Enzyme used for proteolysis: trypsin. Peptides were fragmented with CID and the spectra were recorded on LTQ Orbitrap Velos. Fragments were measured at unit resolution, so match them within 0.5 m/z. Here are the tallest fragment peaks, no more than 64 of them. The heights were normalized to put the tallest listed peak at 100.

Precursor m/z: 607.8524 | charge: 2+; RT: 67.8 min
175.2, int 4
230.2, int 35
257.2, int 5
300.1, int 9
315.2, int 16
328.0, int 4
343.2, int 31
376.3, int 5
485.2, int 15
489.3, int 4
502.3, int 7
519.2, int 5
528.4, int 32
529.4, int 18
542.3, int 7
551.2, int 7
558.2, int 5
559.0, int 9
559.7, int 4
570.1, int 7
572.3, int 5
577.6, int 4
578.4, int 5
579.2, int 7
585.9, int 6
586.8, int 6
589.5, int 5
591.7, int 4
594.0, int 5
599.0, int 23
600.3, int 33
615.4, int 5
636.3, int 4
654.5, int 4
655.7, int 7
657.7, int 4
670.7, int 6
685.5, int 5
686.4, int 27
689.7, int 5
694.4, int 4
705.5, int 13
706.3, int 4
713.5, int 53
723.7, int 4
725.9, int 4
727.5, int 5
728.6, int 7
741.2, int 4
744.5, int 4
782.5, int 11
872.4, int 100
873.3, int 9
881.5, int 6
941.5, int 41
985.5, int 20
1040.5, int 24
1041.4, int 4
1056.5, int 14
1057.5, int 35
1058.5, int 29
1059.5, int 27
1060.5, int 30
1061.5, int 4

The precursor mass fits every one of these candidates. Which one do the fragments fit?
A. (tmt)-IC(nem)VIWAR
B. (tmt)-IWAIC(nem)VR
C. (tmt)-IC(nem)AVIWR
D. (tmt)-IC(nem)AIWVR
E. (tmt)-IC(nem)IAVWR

(tmt)-IWAIC(nem)VR (B). For the b and y ions, the match counts are 5 for A, 11 for B, 5 for C, 5 for D and 4 for E.

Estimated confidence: near certain
Fragment matches:
872.4 y6
713.5 b4
941.5 b5
600.3 b3
343.2 b1
686.4 y5
1040.5 b6
599.0 precursor-H2O^2+
529.4 b2
315.2 a1
485.2 y3-NH3
873.3 y6 13C
502.3 y3
615.4 y4
572.3 a3
257.2 y2-NH3
175.2 y1
1041.4 b6 13C